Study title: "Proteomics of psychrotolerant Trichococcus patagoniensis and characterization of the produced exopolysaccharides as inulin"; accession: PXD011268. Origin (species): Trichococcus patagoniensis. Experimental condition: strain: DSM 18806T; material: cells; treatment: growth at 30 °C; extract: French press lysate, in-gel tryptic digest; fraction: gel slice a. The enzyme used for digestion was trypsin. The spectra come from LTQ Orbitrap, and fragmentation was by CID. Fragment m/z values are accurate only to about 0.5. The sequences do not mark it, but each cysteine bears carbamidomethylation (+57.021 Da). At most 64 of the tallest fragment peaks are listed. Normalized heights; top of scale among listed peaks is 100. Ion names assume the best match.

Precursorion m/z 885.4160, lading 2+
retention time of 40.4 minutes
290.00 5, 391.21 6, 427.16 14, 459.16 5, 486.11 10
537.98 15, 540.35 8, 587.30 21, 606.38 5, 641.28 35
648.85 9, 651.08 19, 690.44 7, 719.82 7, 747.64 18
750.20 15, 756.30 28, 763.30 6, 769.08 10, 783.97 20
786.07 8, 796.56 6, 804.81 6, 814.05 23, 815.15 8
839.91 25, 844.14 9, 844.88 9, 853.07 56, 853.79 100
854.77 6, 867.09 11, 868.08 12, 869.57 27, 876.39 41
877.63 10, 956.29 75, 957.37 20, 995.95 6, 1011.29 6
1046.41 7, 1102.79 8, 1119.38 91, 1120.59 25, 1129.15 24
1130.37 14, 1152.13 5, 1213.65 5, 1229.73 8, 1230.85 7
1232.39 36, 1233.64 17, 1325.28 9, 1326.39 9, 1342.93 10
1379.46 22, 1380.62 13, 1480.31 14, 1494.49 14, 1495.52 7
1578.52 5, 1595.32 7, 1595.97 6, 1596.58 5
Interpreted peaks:
290.00 y2 +DR
427.16 y3 +H
540.35 y4 +L
641.28 y5 +T
756.30 y6 +D
956.29 y8 +SL
1119.38 y9 +Y
1232.39 y10 +L
1379.46 y11 +F
690.44 y11++
1494.49 y12 +D
747.64 y12++
537.98 b5
651.08 b6 +L
814.05 b7 +Y
1129.15 b10 +SLD
1480.31 b13 +TLH
1595.32 b14 +D
1325.28 b12-H2O
1578.52 b14-NH3
786.07 a7
876.39 precursor-H2O++
815.15 b7 iso1
957.37 y8 iso1
1380.62 y11 iso1
1495.52 y12 iso1
Assignment: M[Oxidation]GADFLYSLDTLHDR 99%
Modified residues: oxidation on M1
Calculated monoisotopic mass: 1768.8090 Da
Precursor mass error: +4.8 ppm
Explained intensity: 52%
Protein: Elongation factor G (fusA, A0A2T5IP98)
Location: 141-155
Organism: Trichococcus patagoniensis
Residues whose order the peaks leave open: M1-A3, S8-L9